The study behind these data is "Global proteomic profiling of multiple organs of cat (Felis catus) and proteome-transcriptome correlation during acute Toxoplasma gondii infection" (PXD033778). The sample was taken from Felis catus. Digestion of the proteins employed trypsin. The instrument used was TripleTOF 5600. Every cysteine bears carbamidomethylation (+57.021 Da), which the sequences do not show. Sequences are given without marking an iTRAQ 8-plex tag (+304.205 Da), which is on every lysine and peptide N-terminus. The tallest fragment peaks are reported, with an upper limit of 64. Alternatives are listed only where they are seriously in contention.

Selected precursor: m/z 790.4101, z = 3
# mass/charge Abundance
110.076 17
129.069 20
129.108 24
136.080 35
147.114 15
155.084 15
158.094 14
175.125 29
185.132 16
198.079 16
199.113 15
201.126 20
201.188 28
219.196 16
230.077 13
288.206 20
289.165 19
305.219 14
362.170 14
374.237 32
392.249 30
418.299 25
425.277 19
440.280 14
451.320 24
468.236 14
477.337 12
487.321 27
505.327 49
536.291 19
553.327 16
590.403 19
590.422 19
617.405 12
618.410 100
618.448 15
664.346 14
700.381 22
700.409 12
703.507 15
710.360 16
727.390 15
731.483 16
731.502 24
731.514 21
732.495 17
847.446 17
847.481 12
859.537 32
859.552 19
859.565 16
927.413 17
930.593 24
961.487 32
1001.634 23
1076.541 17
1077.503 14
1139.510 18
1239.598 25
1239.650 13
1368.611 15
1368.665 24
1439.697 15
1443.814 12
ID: SLLLAGAAEYDNFFQHLR - highly likely
Calculated mass: 2368.2482 Da
Precursor error: -16.8 ppm
Intensity explained: 43%
Bond coverage: 14 of 17
Organism: Felis catus
Observed mass: 2368.208 Da
Peak annotations: 288.206 y2 +LR | 553.327 y4 +QH | 700.381 y5 +F | 847.446 y6 +F | 961.487 y7 +N | 1076.541 y8 +D | 1239.598 y9 +Y | 1368.611 y10 +E | 1439.697 y11 +A | 392.249 b1 +S | 505.327 b2 +L | 618.410 b3 +L | 731.502 b4 +L | 859.552 b6 +AG | 930.593 b7 +A | 1001.634 b8 +A | 158.094 y1-NH3 | 536.291 y4-NH3 | 487.321 b2-H2O | 477.337 a2 | 590.422 a3 | 703.507 a4 | 230.077 int DN